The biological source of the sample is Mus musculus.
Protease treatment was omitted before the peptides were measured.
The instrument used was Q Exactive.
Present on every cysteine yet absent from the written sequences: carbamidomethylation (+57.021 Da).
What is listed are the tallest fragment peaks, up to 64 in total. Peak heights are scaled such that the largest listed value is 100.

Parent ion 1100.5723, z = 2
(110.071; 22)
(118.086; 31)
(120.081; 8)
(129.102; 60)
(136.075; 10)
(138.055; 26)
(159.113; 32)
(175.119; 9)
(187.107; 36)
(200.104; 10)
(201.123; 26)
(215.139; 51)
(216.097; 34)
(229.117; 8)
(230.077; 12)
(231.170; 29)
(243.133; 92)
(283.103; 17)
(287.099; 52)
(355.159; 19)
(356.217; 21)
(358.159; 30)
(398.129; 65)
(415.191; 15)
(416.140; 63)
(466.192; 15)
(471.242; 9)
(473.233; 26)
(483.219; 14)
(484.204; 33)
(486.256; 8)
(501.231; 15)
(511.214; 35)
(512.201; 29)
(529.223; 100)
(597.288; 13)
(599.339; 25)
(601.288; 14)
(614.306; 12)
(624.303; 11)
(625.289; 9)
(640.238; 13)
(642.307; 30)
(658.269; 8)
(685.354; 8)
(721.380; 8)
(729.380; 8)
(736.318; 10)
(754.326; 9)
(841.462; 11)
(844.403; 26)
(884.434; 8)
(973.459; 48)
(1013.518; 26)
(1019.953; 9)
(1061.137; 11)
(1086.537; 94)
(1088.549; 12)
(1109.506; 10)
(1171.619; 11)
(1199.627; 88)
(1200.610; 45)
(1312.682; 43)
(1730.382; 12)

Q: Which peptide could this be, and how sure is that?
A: SVSQAQKDELILEGNDIELV
Conf.: almost certain

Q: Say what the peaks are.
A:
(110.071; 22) [none]
(118.086; 31) [y1]
(120.081; 8) [none]
(129.102; 60) [none]
(136.075; 10) [none]
(138.055; 26) [none]
(159.113; 32) [a2]
(175.119; 9) [none]
(187.107; 36) [b2]
(200.104; 10) [none]
(201.123; 26) [none]
(215.139; 51) [none]
(216.097; 34) [none]
(229.117; 8) [none]
(230.077; 12) [none]
(231.170; 29) [y2]
(243.133; 92) [none]
(283.103; 17) [none]
(287.099; 52) [int GND]
(355.159; 19) [none]
(356.217; 21) [int ELI]
(358.159; 30) [int DEL]
(398.129; 65) [none]
(415.191; 15) [int SQAQ]
(416.140; 63) [int EGND]
(466.192; 15) [none]
(471.242; 9) [int DELI]
(473.233; 26) [b5]
(483.219; 14) [none]
(484.204; 33) [none]
(486.256; 8) [int KDEL]
(501.231; 15) [int QKDE]
(511.214; 35) [none]
(512.201; 29) [none]
(529.223; 100) [none]
(597.288; 13) [none]
(599.339; 25) [none]
(601.288; 14) [b6]
(614.306; 12) [none]
(624.303; 11) [none]
(625.289; 9) [none]
(640.238; 13) [none]
(642.307; 30) [none]
(658.269; 8) [none]
(685.354; 8) [none]
(721.380; 8) [b13^2+]
(729.380; 8) [b7]
(736.318; 10) [none]
(754.326; 9) [none]
(841.462; 11) [none]
(844.403; 26) [b8]
(884.434; 8) [none]
(973.459; 48) [b9]
(1013.518; 26) [none]
(1019.953; 9) [none]
(1061.137; 11) [none]
(1086.537; 94) [b10]
(1088.549; 12) [none]
(1109.506; 10) [none]
(1171.619; 11) [none]
(1199.627; 88) [b11]
(1200.610; 45) [none]
(1312.682; 43) [none]
(1730.382; 12) [none]

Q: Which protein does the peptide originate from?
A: Large ribosomal subunit protein uL6 (Rpl9, P51410), residues 135 to 154; the same sequence is also encoded elsewhere (other genes: 1).

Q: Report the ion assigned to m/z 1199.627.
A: Ion: b11. m/z: 1199.627. Corresponds to the first 11 residues (SVSQAQKDELI), charge 1+.

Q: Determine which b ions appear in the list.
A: b2, b5, b6, b7, b8, b9, b10, b11 and b13.

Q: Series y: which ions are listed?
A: y1 and y2.